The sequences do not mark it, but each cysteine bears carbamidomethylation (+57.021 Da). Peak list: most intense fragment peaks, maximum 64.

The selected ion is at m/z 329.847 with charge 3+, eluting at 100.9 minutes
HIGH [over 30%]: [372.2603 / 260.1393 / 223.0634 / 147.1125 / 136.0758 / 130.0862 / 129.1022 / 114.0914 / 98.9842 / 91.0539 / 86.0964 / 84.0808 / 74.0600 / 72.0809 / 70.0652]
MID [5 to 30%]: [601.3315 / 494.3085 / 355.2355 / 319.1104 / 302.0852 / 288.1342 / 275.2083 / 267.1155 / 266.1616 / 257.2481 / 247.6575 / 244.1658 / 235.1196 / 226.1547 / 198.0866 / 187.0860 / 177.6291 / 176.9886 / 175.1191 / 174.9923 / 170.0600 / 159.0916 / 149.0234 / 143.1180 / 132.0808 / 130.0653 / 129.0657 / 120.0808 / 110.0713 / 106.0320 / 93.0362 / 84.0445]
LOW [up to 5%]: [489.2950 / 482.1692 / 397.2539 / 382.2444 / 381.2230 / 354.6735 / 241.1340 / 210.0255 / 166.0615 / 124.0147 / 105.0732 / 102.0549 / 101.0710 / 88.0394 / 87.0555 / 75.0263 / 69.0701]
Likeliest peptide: TWVNDPKK, confident, 98%
Modified residues: none; Formula: C45H70N12O13; Monoisotopic mass: 986.5185 Da; Share of listed intensity explained: 44%; Bond coverage: 5 of 7; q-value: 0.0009; Protein match: Aliphatic amidase (amiE, O25067); Residues: 306-313; Protein's organism: Helicobacter pylori; Observed mass: 986.519 Da; Residues whose order the peaks leave open: T1-W2, N4-D5
Assigned peaks: immonium P at 70.0652; immonium V at 72.0809; y(1) 2+ at 74.0600; immonium K-NH3 at 84.0808; immonium N at 87.0555; immonium D at 88.0394; y(1)-H2O at 129.1022; y(1)-NH3 at 130.0862; y(1) at 147.1125; immonium W at 159.0916; a(2) at 260.1393; y(2) at 275.2083; b(2) at 288.1342; y(3)-NH3 at 355.2355; y(3) at 372.2603; y(5) at 601.3315

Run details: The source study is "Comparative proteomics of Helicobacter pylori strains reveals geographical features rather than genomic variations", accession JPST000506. The study profiles the whole proteomes of 7 Helicobacter pylori strains by LC-MS/MS. It searches the data against a non-redundant tryptic peptide database built from 52 sequenced H. pylori genomes, so that strains without a sequenced genome can also be analysed. Strains are clustered by proteome profile and compared with genome-based clustering, and phosphorylation sites are identified. Recorded for this sample: organism: Helicobacter pylori. Protein cleavage by trypsin.